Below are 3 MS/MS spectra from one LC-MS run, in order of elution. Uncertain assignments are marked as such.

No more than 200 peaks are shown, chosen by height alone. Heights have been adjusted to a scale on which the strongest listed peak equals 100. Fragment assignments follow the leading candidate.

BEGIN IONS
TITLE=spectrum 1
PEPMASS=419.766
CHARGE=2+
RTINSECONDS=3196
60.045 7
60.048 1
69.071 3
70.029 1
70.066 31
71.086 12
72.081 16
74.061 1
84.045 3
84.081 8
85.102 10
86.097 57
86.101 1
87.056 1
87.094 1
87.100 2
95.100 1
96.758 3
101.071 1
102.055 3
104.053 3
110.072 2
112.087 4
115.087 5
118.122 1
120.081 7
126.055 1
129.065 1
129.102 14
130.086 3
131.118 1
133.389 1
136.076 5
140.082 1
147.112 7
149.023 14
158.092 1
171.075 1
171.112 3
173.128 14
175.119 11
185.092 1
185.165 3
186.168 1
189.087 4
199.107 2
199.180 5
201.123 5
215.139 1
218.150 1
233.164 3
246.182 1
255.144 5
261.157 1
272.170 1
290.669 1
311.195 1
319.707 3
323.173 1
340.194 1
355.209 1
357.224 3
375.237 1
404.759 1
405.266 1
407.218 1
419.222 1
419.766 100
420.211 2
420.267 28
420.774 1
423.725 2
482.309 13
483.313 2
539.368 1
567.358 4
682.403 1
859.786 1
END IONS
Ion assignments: 175.119 is y1 +R, 272.170 is y2 +P, 482.309 is y4 +PL, 319.707 is y5++ +R, 201.123 is b2 +SL, 357.224 is b3 +R, 567.358 is b5 +PL, 158.092 is y1-NH3, 255.144 is y2-NH3, 311.195 is y5-NH3++, 340.194 is b3-NH3, 60.045 is a1, 173.128 is a2, 539.368 is a5, 419.766 is prec++, 70.066 is imm P, 86.097 is imm L/I, 112.087 is imm R-NH3, 420.267 is prec++ iso1, 483.313 is y4 iso1
Plausible peptides:
1. SLRPLPR [75%]

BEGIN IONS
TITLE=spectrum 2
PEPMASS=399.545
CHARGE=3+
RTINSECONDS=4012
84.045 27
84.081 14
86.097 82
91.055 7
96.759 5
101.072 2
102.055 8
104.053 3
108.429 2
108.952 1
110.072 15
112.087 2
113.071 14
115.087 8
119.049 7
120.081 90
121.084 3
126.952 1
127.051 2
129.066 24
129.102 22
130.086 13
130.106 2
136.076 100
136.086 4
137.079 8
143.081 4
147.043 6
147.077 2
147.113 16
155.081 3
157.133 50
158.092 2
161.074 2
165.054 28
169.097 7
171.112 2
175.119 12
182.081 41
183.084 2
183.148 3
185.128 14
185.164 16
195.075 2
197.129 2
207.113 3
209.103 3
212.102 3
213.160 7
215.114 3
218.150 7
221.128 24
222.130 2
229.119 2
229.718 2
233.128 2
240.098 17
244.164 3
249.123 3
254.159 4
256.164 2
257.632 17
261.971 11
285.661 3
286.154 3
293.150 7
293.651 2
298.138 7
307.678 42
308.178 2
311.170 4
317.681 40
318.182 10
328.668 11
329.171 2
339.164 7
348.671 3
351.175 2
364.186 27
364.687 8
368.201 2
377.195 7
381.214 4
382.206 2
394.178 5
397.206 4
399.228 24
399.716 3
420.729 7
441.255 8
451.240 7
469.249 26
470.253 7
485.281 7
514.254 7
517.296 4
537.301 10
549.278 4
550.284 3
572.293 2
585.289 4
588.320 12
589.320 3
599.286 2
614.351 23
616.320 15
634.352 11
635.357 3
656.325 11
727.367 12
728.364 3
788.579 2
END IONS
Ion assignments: 175.119 is y1 +R, 377.195 is y3 +AM, 514.254 is y4 +H, 257.632 is y4++, 585.289 is y5 +A, 293.150 is y5++, 656.325 is y6 +A, 328.668 is y6++, 727.367 is y7 +A, 364.186 is y7++, 420.729 is y8++ +I, 158.092 is y1-NH3, 240.098 is b2-H2O, 339.164 is b3-H2O, 102.055 is a1, 256.164 is IAA internal, 351.175 is AAAH internal, 84.045 is imm E-H2O, 86.097 is imm L/I, 101.072 is imm Q, 104.053 is imm M, 110.072 is imm H, 112.087 is imm R-NH3, 293.651 is y5++ iso1, 329.171 is y6++ iso1, 364.687 is y7++ iso1, 728.364 is y7 iso1
Plausible peptides:
1. EQVIAAAHAMR [99%]
Elemental formula: C50H85N17O15S
Theoretical neutral mass: 1195.6132 Da

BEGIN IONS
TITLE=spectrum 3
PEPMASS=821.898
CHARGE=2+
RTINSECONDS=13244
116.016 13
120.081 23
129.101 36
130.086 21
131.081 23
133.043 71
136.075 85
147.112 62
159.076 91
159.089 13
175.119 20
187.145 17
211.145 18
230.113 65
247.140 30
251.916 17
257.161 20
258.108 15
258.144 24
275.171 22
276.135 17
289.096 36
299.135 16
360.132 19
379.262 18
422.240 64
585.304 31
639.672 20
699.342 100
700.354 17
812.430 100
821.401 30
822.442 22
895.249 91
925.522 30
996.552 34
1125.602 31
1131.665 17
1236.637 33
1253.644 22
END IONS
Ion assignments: 147.112 is y1 +K, 275.171 is y2 +Q, 422.240 is y3 +F, 585.304 is y4 +Y, 699.342 is y5 +N, 812.430 is y6 +L, 925.522 is y7 +L, 996.552 is y8 +A, 1125.602 is y9 +E, 1253.644 is y10 +Q, 159.076 is b2 +SA, 230.113 is b3 +A, 129.101 is y1-H2O, 130.086 is y1-NH3, 257.161 is y2-H2O, 258.144 is y2-NH3, 1236.637 is y10-NH3, 131.081 is a2, 258.108 is QE internal, 276.135 is FQ internal, 289.096 is C[+57.0215]Q internal, 360.132 is AC[+57.0215]Q internal, 120.081 is imm F, 133.043 is imm C(cam), 136.075 is imm Y
Plausible peptides:
1. SAAC[+57.0215]QEALLNYFQK [99%]
Elemental formula: C72H111N19O23S
Theoretical neutral mass: 1641.7821 Da

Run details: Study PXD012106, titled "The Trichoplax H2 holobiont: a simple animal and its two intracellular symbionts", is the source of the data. Species of origin: Trichoplax sp. H2. Conditions of this sample: material: whole animals. For digestion, trypsin was used. The instrument was Q Exactive, and the fragmentation method was HCD.